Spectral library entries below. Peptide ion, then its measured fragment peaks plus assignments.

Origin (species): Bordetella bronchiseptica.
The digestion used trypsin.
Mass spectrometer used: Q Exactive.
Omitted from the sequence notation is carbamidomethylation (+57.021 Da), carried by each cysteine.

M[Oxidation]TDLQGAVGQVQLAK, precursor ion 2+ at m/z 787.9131
101.071: 24 = immonium Q;
110.072: 16;
120.081: 18;
129.066: 13 = internal GA;
129.102: 37 = y1-18;
130.086: 17 = y1-17;
136.076: 36;
147.113: 30 = y1;
157.097: 14 = internal VG;
175.119: 31;
185.092: 16 = b2-64;
186.088: 16 = internal QG;
201.123: 15 = y2-17;
218.150: 22 = y2;
221.095: 28 = a2;
228.134: 19 = internal QV;
231.079: 14 = b2-18;
242.150: 13 = internal LQ;
249.090: 100 = b2;
285.154: 22 = internal VGQ;
300.120: 11 = b3-64;
311.171: 11;
320.090: 14;
331.233: 17 = y3;
339.165: 12;
346.108: 19 = b3-18;
364.116: 85 = b3;
413.208: 19;
442.266: 12 = y4-17;
449.204: 19 = a4;
459.290: 24 = y4;
477.202: 22 = b4;
558.359: 15 = y5;
634.364: 11;
743.440: 53 = y7;
842.509: 28 = y8;
913.542: 11 = y9;
970.569: 69 = y10;
1081.603: 26 = y11-17;
1098.626: 23 = y11
Estimated confidence: confident

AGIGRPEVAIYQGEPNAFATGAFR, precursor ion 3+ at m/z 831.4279
101.071: 24 = a2;
102.055: 11 = immonium E;
110.072: 37;
120.081: 38 = immonium F;
129.102: 26;
136.076: 100 = immonium Y;
147.113: 12;
159.091: 38;
165.069: 11;
175.119: 40 = y1;
181.097: 15;
186.087: 11 = internal QG;
186.123: 21;
201.123: 9;
212.103: 27 = internal PN;
276.102: 12;
283.140: 17 = internal PNA;
292.129: 21 = internal YQ;
405.142: 14;
450.248: 9 = y4;
468.222: 10;
526.267: 9 = y10^2;
551.295: 14 = y5;
622.331: 21 = y6;
688.404: 9;
769.402: 22 = y7;
780.438: 10 = b8;
823.465: 15;
840.434: 16 = y8;
851.473: 36 = b9;
936.568: 18 = a10;
954.480: 13 = y9;
964.559: 44 = b10;
980.525: 11;
1051.532: 83 = y10;
1099.626: 11 = a11;
1127.625: 13 = b11;
1237.599: 22 = y12;
1413.757: 9 = a14;
1441.745: 19 = b14
Estimated confidence: confident